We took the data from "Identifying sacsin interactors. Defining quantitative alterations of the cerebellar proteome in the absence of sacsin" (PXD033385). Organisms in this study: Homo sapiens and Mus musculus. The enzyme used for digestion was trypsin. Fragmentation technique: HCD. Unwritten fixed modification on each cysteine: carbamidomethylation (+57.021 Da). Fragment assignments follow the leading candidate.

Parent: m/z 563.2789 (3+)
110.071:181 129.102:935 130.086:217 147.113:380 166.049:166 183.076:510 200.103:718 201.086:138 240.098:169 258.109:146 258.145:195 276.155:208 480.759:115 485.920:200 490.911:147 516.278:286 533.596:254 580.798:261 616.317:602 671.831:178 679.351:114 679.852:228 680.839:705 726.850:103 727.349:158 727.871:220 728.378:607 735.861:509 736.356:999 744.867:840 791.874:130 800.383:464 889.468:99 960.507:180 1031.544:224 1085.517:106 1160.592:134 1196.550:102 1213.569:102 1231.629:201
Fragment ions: y_1 = 147.113, y_2 = 276.155, y_7 = 889.468, y_8 = 960.507, y_8++ = 480.759, y_9 = 1031.544, y_9++ = 516.278, y_10 = 1160.592, y_10++ = 580.798, y_11 = 1231.629, y_11++ = 616.317, y_12++ = 680.839, y_13++ = 744.867, b_2 = 200.103, y_1-H2O = 129.102, y_1-NH3 = 130.086, y_2-H2O = 258.145, y_12-H2O++ = 671.831, y_13-H2O++ = 735.861, y_13-NH3++ = 736.356, y_14-NH3++ = 800.383, b_2-NH3 = 183.076, int EA = 201.086, int QE-H2O = 240.098, int QE = 258.109
Top candidate: AQQEAEAAQRLSEEK, probability 0.99
Modifications: none; Chemical formula: C68H114N22O28; Calculated monoisotopic mass: 1686.8173 Da; Precursor mass error: -1.4 ppm; Share of listed intensity explained: 77%; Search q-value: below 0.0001; Protein match: Tubulin-folding cofactor B (Tbcb, Q9D1E6); Position in protein: 139-153; Taxon: Mus musculus